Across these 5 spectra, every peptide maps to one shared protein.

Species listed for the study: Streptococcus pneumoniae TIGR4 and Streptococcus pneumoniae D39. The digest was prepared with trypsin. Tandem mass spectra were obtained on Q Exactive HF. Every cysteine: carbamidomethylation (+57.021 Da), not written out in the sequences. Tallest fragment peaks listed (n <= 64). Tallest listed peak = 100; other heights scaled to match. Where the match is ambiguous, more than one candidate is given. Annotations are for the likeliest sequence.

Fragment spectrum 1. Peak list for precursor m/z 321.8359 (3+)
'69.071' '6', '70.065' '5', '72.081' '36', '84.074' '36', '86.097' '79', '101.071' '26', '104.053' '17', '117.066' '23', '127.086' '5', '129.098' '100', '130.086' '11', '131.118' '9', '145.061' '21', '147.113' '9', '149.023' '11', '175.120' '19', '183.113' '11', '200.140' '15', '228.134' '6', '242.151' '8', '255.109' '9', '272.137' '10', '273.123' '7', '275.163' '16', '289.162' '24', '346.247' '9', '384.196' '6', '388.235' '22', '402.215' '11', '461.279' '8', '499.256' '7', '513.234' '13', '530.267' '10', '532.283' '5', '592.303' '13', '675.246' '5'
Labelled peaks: y1 +K (147.113), y3 +AK (346.247), y4 +D (461.279), y5 +M (592.303), b2 +SG (145.061), b4 +AG (273.123), y1-NH3 (130.086), b4-H2O (255.109), a2 (117.066), int(AGV) (228.134), imm V (72.081), imm M (104.053)
Top hit: SGAGVMDAKK (high, 99%)

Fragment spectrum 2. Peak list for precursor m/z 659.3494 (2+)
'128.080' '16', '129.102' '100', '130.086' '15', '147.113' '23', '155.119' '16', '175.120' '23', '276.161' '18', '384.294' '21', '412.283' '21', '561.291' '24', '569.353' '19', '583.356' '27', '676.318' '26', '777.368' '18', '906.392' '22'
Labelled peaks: y1 +K (147.113), y2 +E (276.161), y5 +GDI (561.291), y6 +D (676.318), y7 +T (777.368), y1-H2O (129.102), y1-NH3 (130.086)
Top hit: KALVETDGDIEK (high, 99%)

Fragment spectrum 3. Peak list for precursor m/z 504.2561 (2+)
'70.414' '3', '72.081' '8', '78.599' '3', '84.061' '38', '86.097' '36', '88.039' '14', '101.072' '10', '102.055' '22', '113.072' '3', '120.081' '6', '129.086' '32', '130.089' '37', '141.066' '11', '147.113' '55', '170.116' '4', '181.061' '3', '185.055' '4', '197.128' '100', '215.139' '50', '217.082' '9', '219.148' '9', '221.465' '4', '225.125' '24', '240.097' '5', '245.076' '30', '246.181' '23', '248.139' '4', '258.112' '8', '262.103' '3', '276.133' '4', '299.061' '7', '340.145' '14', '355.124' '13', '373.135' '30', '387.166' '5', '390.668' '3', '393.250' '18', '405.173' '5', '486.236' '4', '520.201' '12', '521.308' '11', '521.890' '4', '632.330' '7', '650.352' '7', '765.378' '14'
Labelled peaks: y1 +K (147.113), y2 +V (246.181), y3 +F (393.250), y4 +Q (521.308), y5 +E (650.352), y6 +D (765.378), b2-H2O (225.125), a1 (102.055), a2 (215.139), int(DE-CO) (217.082), int(DE) (245.076), int(QF-CO) (248.139), int(QF) (276.133), int(DEQ-H2O) (355.124), int(DEQ) (373.135), int(DEQF) (520.201), imm V (72.081), imm L/I (86.097), imm D (88.039), imm Q (101.072), imm F (120.081)
Top hit: ELDEQFVK (high, 99%)

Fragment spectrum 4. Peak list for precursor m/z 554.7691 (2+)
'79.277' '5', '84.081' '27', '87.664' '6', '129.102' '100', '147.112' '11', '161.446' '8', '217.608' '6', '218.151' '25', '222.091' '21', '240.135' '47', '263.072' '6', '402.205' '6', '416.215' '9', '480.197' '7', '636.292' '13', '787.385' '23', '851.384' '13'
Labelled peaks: y1 +K (147.112), y2 +A (218.151), y6 (636.292), y9 +SGA (851.384), b4 (402.205), y1-H2O (129.102), y9-CH4SO (787.385), b2-H2O (240.135), imm K-NH3 (84.081)
Top hit: EKSGAGVM(+15.99)DAK (high, 99%)

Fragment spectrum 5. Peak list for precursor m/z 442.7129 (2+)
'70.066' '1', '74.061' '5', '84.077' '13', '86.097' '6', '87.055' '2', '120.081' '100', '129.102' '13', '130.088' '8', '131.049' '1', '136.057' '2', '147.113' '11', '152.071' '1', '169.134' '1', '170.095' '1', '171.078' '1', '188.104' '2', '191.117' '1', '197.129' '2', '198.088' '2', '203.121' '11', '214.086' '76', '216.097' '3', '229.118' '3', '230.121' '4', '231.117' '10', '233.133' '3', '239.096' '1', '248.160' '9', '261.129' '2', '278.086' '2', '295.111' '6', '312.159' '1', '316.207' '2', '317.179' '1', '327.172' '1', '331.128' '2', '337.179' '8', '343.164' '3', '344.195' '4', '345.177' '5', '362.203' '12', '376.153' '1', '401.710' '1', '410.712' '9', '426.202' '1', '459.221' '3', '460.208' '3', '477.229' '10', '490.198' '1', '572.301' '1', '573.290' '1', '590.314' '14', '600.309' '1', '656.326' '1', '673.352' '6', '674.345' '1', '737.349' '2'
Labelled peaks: y1 +K (147.113), y2 +T (248.160), y3 +N (362.203), y4 +D (477.229), y5 +L (590.314), y6 +M(+15.99) (737.349), b2 +FM(+15.99) (295.111), y1-H2O (129.102), y1-NH3 (130.088), y3-H2O (344.195), y3-NH3 (345.177), y4-H2O (459.221), y4-NH3 (460.208), y5-H2O (572.301), y5-NH3 (573.290), y6-CH4SO (673.352), precursor-CH4SO++ (410.712), int(NT-CO) (188.104), int(NT-H2O) (198.088), int(NT) (216.097), int(LD) (229.118), int(M(+15.99)LD) (376.153), int(M(+15.99)LDN) (490.198), imm T (74.061), imm L/I (86.097), imm N (87.055), imm F (120.081)
Top hit: FM(+15.99)LDNTK (high, 99%)

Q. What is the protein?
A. Elongation factor Ts (tsf, Q04HW4, Streptococcus pneumoniae).

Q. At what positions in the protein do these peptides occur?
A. EKSGAGVMDAK (14-24), SGAGVMDAKK (16-25), KALVETDGDIEK (25-36), ELDEQFVK (196-203), FMLDNTK (276-282).

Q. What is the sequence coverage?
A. The covered part amounts to 38 of 346 residues (11%).